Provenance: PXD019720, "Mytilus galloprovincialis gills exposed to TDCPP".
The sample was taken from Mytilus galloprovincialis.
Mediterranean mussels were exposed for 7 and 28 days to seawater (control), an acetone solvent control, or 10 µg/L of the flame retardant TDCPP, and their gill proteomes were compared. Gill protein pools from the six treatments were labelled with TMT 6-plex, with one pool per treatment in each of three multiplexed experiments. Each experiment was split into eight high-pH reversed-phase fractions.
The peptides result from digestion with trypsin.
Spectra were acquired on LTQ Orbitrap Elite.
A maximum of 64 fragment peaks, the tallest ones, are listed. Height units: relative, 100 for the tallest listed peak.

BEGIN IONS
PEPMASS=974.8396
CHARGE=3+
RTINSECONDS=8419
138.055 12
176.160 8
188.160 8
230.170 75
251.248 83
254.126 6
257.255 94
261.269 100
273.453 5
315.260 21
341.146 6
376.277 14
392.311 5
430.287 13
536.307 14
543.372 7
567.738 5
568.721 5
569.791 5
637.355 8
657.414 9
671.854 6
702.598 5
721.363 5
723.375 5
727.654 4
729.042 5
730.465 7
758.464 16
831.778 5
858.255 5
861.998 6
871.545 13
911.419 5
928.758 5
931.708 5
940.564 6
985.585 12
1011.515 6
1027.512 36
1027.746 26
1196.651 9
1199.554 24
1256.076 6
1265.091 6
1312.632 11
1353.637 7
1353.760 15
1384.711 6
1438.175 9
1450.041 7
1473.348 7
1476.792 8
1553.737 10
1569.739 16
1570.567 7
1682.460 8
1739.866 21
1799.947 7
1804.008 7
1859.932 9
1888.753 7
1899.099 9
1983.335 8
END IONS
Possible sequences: {"[+229.1629]-ISLNTINRPDGAEIGDGGEFTC[+57.0215]K[+229.1629]": "99%"}
Molecular formula: C119[13C]8H206N32[15N]2O42S | Error: +0.4 ppm | Share of listed intensity explained: 35% | Cleavages seen: 13 of 22 | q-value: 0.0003 | Protein: Ig-like domain-containing protein (MGAL_10B063123, A0A8B6C7W9) | Observed mass: 2921.497 Da | Stretches of unproven order: I1-S2, R8-D10, G11-E13, G15-D16, G17-F20
Ions assigned: 230.170 intact tag, 315.260 a1, 341.146 internal PDGA, 376.277 y1, 430.287 b2, 536.307 y2, 543.372 b3, 637.355 y3, 657.414 b4, 730.465 a5, 758.464 b5, 871.545 b6, 985.585 b7, 1027.512 y7, 1199.554 y9, 1312.632 y10, 1353.760 b10, 1569.739 y13